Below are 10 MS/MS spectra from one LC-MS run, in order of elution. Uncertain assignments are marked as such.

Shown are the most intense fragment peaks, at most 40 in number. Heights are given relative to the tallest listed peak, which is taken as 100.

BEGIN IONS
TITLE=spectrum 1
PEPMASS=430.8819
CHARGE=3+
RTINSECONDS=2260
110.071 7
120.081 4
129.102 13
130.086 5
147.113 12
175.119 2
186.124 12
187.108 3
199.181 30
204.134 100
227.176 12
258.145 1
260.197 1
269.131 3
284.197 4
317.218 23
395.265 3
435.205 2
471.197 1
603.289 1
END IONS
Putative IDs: {"HRQDFQGFQK": "80%"}
Observed mass: 1289.624 Da
Marked peaks: imm. H (110.071) | imm. F (120.081) | y1-H2O (129.102) | y1-NH3 (130.086) | y1 (147.113) | y2-NH3 (258.145) | b4²⁺ (269.131) | b7²⁺ (435.205)

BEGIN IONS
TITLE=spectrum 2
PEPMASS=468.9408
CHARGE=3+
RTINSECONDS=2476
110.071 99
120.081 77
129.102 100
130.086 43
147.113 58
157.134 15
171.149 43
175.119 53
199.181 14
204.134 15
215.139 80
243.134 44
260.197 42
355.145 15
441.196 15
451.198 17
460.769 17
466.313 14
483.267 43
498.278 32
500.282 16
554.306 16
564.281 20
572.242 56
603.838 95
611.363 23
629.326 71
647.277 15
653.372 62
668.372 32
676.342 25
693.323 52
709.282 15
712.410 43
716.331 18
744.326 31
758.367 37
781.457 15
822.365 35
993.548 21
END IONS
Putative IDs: {"VVGRPITQAPNPR": "99%"}
PTMs: none
Explained intensity: 22%
Observed mass: 1403.801 Da
Marked peaks: a2 (171.149) | y1 (175.119) | y4 (483.267) | y5 (554.306) | y11²⁺ (603.838) | y12²⁺ (653.372) | y9 (993.548)

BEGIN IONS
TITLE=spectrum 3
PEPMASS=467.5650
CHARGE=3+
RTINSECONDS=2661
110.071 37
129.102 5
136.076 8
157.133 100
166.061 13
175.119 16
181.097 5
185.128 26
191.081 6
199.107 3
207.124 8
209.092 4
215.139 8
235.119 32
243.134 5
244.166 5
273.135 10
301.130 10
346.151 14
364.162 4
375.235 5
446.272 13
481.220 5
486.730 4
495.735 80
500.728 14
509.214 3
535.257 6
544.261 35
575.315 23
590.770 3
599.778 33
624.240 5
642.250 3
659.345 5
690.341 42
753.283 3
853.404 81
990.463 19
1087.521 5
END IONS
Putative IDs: {"ALEPHYDEATVR": "99%"}
PTMs: none
Explained intensity: 89%
Observed mass: 1399.673 Da
Marked peaks: imm. H (110.071) | imm. Y (136.076) | a2 (157.133) | y1 (175.119) | b2 (185.128) | internal-PH-CO (207.124) | internal-LE-CO (215.139) | internal-PH (235.119) | internal-LE (243.134) | internal-HY-CO (273.135) | internal-HY (301.130) | internal-EPH-H2O (346.151) | internal-EPH (364.162) | y3 (375.235) | y4 (446.272) | y8-H2O²⁺ (486.730) | y8²⁺ (495.735) | y9-H2O²⁺ (535.257) | y9²⁺ (544.261) | y5 (575.315) | y10-H2O²⁺ (599.778) | internal-PHYDE (642.250) | y6 (690.341) | y7 (853.404) | y8 (990.463) | y9 (1087.521)

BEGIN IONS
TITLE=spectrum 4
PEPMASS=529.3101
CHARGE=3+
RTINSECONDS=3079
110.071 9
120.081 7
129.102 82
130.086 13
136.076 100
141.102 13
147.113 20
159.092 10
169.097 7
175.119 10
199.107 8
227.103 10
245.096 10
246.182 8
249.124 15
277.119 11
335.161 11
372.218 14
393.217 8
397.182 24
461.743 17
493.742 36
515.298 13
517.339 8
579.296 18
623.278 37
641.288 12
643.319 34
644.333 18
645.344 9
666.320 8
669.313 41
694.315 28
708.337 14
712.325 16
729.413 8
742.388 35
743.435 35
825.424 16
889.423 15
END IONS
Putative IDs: {"KSEIGSLKPEIGSLK": "85%"}
PTMs: none
Explained intensity: 23%
Observed mass: 1584.908 Da
Marked peaks: y1-H2O (129.102) | y1-NH3 (130.086) | y1 (147.113) | b2-NH3 (199.107) | y7²⁺ (372.218) | y5 (517.339) | y14²⁺ (729.413) | y7 (743.435)

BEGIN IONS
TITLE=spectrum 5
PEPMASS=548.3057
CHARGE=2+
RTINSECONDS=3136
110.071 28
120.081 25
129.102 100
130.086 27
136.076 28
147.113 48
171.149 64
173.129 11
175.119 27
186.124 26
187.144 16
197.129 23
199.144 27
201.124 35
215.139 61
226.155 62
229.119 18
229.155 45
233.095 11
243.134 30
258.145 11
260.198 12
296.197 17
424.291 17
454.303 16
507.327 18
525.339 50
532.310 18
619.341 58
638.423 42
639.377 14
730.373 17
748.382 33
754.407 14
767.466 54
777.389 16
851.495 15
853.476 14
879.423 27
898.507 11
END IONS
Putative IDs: {"ELVDNAPKPI": "99%"}
PTMs: none
Explained intensity: 20%
Observed mass: 1094.597 Da
Marked peaks: a2 (215.139) | y2 (229.155) | b2 (243.134) | y4 (454.303) | y5 (525.339) | y6 (639.377) | y7 (754.407) | y8 (853.476)

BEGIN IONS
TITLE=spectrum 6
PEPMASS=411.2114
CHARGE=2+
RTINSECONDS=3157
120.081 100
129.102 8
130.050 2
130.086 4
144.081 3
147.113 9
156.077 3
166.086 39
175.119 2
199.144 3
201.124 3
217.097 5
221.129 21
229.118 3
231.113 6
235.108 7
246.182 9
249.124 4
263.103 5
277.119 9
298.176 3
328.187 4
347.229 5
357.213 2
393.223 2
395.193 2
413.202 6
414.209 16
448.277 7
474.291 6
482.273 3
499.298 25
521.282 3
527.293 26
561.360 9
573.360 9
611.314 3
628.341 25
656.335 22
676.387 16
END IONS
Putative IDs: {"REAGLEF": "80%"}
Observed mass: 820.408 Da
Marked peaks: imm. F (120.081) | y1 (166.086) | y2-H2O (277.119) | b4 (414.209) | a5 (499.298) | b5 (527.293) | a6 (628.341) | b6 (656.335)

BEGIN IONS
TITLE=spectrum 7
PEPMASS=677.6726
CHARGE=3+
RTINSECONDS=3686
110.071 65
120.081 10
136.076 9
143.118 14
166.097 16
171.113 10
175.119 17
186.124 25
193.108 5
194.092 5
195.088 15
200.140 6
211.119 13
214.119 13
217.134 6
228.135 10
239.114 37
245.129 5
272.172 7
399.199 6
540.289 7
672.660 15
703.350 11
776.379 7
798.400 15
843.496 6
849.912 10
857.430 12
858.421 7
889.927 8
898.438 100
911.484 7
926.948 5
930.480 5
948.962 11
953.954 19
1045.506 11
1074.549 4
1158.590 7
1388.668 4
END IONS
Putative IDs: {"NVIN[Deamidated]LSSNNYLGFANHPR": "35%", "NVINLSSNN[Deamidated]YLGFANHPR": "25%", "NVINLSSN[Deamidated]NYLGFANHPR": "25%"}
The fragments leave the site open.
Observed mass: 2029.996 Da
Marked peaks (first sequence): imm. H (110.071) | imm. F (120.081) | imm. Y (136.076) | y1 (175.119) | a2 (186.124) | b2 (214.119) | y2 (272.172) | y7 (798.400) | y8 (911.484) | y9 (1074.549)

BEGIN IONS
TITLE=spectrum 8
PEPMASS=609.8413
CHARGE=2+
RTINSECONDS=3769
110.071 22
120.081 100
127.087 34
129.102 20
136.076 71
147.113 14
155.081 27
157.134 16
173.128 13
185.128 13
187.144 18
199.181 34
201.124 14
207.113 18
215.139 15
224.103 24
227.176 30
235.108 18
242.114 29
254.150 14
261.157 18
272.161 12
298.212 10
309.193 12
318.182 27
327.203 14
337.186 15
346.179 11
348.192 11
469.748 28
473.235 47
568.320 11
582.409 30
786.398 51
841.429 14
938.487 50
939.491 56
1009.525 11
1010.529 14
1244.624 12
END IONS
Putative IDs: {"ITGLITFPN[Deamidated]NK": "90%", "ITGLITFPNN[Deamidated]K": "5%"}
The fragments leave the site open.
PTMs: deamidation on N9
Explained intensity: 27%
Observed mass: 1217.668 Da
Marked peaks (first sequence): imm. F (120.081) | y1-H2O (129.102) | y1 (147.113) | a2 (187.144) | b2 (215.139) | b3-H2O (254.150) | y2 (261.157) | b3 (272.161) | internal-TFP (346.179) | y4 (473.235)

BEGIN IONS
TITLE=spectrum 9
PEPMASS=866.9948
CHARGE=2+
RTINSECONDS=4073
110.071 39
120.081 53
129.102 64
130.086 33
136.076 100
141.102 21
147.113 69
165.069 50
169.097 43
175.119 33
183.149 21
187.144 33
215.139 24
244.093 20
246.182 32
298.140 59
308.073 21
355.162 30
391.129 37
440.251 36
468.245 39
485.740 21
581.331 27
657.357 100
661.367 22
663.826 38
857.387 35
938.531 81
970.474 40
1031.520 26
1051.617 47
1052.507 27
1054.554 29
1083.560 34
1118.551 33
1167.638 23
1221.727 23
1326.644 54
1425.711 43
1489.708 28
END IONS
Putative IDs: {"TLPAEGLLAPLPAENVK": "90%"}
PTMs: none
Explained intensity: 42%
Observed mass: 1731.975 Da
Marked peaks: y1-H2O (129.102) | y1-NH3 (130.086) | y1 (147.113) | a2 (187.144) | b2 (215.139) | y2 (246.182) | internal-PAE (298.140) | internal-PAEG (355.162) | internal-PAEGL (468.245) | internal-PAEGLL (581.331) | y6 (657.357) | y9 (938.531) | y10 (1051.617) | y12 (1221.727)

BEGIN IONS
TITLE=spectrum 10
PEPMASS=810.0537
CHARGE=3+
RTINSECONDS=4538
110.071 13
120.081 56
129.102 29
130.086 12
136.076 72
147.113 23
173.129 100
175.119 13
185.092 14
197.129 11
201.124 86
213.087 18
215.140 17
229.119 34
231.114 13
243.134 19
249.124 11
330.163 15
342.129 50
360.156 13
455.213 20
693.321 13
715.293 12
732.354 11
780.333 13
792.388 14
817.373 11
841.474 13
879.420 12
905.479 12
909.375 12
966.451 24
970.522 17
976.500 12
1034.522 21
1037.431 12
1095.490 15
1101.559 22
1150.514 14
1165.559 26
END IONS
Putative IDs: {"SLEFTVVMEELIQEHSDMYK": "90%"}
PTMs: none
Explained intensity: 60%
Observed mass: 2427.139 Da
Marked peaks: imm. H (110.071) | imm. F (120.081) | y1-H2O (129.102) | y1-NH3 (130.086) | imm. Y (136.076) | y1 (147.113) | a2 (173.129) | b2 (201.124) | internal-LE-CO (215.140) | internal-VM (231.114) | internal-LE (243.134) | internal-FT (249.124) | b3 (330.163) | internal-VME (360.156) | y6 (780.333) | y7 (909.375) | y8 (1037.431) | y9 (1150.514) | b10 (1165.559)

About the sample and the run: The protease here was trypsin. Peptides were fragmented with HCD and the spectra were recorded on Orbitrap Exploris 480.